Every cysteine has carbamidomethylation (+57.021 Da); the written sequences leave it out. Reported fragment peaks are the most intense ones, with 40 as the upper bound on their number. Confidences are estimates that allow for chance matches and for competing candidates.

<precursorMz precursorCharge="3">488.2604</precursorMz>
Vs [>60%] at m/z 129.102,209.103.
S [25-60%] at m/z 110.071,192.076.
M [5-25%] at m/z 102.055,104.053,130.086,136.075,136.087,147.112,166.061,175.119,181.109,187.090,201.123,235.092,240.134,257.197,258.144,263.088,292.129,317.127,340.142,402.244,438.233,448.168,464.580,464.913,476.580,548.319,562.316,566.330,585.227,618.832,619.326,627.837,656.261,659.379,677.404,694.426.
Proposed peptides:
1. AHMMNAIKKYQK (0.99)
Mods: none; Molecular formula: C64H107N19O16S2; Precursor error: +0.6 ppm; Bonds covered: 9 of 11; Source protein: Probable rRNA-processing protein EBP2 (EBNA1BP2, Q99848); Protein's organism: Homo sapiens; Stretches of unproven order: M4-N5, Y10-Q11
Explained peaks:
- 104.05: imm. M
- 110.07: imm. H
- 129.10: y1-H2O
- 130.09: y1-NH3
- 136.08: imm. Y
- 147.11: y1
- 181.11: a2
- 209.10: b2
- 235.09: int. MM-CO
- 257.20: int. KK
- 258.14: y2-NH3
- 263.09: int. MM
- 292.13: int. YQ
- 317.13: int. MNA
- 340.14: b3
- 438.23: y3
- 448.17: int. MMNA
- 464.58: y11+++
- 548.32: y4-H2O
- 562.32: y9++
- 566.33: y4
- 585.23: b5
- 619.33: y10-NH3++
- 627.84: y10++
- 656.26: b6
- 677.40: y5-NH3
- 694.43: y5

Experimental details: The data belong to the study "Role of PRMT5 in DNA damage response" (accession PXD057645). The sample derives from Homo sapiens. Protein digestion was performed with trypsin. Acquisition: HCD on Orbitrap Exploris 240.